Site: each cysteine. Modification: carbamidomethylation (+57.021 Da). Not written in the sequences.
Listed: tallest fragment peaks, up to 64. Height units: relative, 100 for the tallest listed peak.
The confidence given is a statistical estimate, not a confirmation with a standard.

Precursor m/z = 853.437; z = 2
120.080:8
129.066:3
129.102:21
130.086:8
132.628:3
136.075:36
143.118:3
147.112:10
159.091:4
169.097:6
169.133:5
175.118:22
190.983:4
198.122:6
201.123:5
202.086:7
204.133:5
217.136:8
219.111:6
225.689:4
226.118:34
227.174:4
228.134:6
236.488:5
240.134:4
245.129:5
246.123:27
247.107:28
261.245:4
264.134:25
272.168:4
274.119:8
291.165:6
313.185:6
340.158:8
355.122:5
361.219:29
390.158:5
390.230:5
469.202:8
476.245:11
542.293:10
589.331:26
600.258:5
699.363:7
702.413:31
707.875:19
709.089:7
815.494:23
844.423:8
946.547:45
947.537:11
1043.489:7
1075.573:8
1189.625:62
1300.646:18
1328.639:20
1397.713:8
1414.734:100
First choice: QYPQNEMLLLDVSR (confidence 90%)
Modifications: none
Theoretical neutral mass: 1704.8505 Da
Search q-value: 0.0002
Source protein: AASS (MEDL_1587, A0A8S3PRE3)
Location: 534-547
Order taken from the database: Q1-Y2, P3-Q4, V12-S13
Interpreted peaks: imm(Y) at 136.075 | y1 at 175.118 | int PQ-CO at 198.122 | int ML-CO at 217.136 | int PQ at 226.118 | int LL at 227.174 | int ML at 245.129 | a2 at 264.134 | b2-H2O at 274.119 | y3 at 361.219 | int PQNE at 469.202 | y4 at 476.245 | y5 at 589.331 | y12-NH3(2+) at 699.363 | y6 at 702.413 | y12(2+) at 707.875 | y7 at 815.494 | parent-H2O(2+) at 844.423 | y8 at 946.547 | y9 at 1075.573 | y10 at 1189.625 | y11-NH3 at 1300.646 | y12-NH3 at 1397.713 | y12 at 1414.734

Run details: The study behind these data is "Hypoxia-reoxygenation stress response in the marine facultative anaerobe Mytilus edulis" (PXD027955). The sample under study is from Mytilus edulis. Recorded for this sample: material: digestive gland mitochondria; extract: phosphoprotein enrichment; treatment: hypoxia-reoxygenation (10 min anoxia, 15 min reoxygenation). Digestion of the proteins employed trypsin. Recorded on Q Exactive.